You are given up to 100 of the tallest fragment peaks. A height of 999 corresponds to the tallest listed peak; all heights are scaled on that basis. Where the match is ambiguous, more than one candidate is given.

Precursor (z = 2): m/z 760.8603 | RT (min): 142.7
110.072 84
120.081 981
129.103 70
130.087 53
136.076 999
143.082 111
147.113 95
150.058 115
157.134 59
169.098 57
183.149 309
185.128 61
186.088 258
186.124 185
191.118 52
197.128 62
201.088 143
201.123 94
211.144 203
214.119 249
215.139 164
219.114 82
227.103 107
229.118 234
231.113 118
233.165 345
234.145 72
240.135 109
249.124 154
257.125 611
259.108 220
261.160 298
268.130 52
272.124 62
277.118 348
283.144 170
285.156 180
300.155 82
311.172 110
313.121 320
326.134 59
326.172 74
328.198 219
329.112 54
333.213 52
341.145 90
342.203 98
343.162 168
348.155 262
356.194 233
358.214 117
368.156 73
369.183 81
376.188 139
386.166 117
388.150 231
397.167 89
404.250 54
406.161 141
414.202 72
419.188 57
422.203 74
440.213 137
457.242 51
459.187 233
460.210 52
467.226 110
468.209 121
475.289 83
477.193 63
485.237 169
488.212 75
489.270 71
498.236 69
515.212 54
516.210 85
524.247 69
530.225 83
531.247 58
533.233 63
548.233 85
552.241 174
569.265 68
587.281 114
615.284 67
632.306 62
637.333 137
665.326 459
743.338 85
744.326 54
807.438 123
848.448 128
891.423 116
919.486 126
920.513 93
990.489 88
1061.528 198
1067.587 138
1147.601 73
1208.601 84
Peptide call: GELDHLPEVAFYM
Estimated confidence: 0.90
Modified residues: none; Elemental formula: C70H101N15O21S; Mass error: +2.8 ppm; Intensity explained: 28%; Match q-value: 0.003; From protein: ATP synthase subunit beta, mitochondrial (atp-2, P46561); Protein positions: 506-518; Taxon: Caenorhabditis elegans; Observed mass: 1519.706 Da; Order not fixed by the main ion series: G1-L3, D4-H5, P7-E8
Assignments: 110.072 (Imm-H); 120.081 (Imm-F); 136.076 (Imm-Y); 150.058 (y(1)); 300.155 (b(3)); 313.121 (y(2)); 326.172 (internal PEV); 397.167 (b(4)-H2O); 524.247 (a(5)); 552.241 (b(5)); 637.333 (a(6)); 665.326 (b(6)); 891.423 (b(8)); 990.489 (b(9)); 1061.528 (b(10)); 1208.601 (b(11))

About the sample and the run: Organisms in this study: Caenorhabditis elegans and Homo sapiens. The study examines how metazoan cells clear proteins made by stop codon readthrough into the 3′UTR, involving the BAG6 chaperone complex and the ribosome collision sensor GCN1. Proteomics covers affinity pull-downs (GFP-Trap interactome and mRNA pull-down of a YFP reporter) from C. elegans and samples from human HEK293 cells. Peptides were produced with trypsin as the protease. MS instrument: Q Exactive HF | fragmentation: HCD.